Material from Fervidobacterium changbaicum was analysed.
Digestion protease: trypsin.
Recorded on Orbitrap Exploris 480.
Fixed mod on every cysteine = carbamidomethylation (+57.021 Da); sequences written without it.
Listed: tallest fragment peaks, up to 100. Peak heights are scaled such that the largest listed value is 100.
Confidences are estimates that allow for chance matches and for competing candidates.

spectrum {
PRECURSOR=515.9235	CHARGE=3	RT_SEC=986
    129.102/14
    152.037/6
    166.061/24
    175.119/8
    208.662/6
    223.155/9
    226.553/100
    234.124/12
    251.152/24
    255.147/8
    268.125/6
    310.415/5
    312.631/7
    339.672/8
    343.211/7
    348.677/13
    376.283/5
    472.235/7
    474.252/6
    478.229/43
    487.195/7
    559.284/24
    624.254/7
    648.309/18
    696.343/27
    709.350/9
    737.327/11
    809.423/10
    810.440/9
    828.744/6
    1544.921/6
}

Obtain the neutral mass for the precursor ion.
It is 1544.749 Da, since (m/z − 1.00728) × 3 gives that value.

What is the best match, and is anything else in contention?
IHGYEHLHSEAPR (prob. 0.99)

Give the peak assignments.
175.119 is y1 +R, 343.211 is y3 +AP, 559.284 is y5 +SE, 696.343 is y6 +H, 348.677 is y6²⁺, 809.423 is y7 +L, 648.309 is y11²⁺, 478.229 is y12³⁺ +H, 251.152 is b2 +IH, 737.327 is b6, 255.147 is y2-NH3, 339.672 is y6-H2O²⁺, 223.155 is a2, 487.195 is internal HGYE